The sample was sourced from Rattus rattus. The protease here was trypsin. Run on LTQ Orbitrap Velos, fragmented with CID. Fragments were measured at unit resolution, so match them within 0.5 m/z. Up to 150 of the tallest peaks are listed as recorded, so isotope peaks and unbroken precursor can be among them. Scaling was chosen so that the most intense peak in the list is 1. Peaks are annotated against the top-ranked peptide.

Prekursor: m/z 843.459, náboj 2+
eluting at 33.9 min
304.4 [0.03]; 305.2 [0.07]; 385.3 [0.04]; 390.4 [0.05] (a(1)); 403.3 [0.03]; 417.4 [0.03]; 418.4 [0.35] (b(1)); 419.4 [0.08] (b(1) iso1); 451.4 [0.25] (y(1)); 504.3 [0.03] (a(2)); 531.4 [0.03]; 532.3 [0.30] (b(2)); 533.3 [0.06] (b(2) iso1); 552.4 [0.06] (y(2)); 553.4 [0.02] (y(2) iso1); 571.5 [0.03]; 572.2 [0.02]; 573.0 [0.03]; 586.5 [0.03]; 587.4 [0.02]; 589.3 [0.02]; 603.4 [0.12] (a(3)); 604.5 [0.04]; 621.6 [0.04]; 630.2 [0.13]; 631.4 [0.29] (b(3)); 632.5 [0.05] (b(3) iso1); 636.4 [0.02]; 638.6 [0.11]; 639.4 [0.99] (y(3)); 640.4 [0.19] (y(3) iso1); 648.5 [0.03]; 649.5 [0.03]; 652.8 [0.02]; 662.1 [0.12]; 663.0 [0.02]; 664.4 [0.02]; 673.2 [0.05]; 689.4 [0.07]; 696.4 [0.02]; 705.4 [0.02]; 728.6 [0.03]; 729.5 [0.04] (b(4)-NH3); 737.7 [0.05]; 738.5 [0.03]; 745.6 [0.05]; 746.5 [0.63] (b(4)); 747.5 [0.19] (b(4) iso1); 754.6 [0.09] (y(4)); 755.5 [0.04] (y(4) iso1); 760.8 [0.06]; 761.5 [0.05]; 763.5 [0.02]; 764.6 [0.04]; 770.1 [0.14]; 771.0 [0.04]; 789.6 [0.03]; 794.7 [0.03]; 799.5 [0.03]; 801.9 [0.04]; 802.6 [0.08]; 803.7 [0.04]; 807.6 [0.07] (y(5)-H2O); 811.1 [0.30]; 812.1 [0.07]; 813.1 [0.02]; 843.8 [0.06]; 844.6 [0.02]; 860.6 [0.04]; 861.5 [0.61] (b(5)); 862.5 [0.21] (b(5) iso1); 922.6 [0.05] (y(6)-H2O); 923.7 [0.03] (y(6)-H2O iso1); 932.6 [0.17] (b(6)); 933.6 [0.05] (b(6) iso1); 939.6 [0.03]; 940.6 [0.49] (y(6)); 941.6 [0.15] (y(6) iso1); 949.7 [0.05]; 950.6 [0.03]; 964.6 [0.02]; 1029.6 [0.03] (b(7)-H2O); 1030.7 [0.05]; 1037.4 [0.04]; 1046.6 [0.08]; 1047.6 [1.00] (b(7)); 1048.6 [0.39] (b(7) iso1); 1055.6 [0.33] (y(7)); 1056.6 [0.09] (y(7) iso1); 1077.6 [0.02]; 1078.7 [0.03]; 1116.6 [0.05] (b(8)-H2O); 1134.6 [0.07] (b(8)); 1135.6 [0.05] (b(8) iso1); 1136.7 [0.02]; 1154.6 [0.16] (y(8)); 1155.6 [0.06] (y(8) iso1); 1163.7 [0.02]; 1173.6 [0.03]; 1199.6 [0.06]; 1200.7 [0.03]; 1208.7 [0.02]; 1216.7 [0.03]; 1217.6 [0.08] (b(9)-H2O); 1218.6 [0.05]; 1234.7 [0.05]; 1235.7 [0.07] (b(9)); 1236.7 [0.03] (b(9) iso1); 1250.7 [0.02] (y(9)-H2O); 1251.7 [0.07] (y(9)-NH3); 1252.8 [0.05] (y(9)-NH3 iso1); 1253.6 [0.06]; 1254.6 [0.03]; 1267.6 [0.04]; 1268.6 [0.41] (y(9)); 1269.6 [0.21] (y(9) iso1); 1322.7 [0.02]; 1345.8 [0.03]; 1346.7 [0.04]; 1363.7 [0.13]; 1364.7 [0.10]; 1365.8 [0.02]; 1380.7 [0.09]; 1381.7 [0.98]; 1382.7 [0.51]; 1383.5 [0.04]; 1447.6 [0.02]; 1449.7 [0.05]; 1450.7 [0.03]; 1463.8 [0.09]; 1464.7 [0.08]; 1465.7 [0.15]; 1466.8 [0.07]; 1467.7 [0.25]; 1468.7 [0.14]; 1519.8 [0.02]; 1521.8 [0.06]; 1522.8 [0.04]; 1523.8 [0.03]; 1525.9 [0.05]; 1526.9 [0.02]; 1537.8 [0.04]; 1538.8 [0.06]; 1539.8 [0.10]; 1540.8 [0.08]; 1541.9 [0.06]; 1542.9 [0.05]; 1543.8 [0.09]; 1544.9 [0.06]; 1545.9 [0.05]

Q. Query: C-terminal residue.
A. The residue is lysine (K).

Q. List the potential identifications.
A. [+304.2054]-LNVDDADSTK[+304.2054] (0.99)

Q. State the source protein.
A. Secretogranin-3 (Scg3, P47868, Rattus norvegicus), residues 106 to 115.

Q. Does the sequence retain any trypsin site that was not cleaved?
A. None.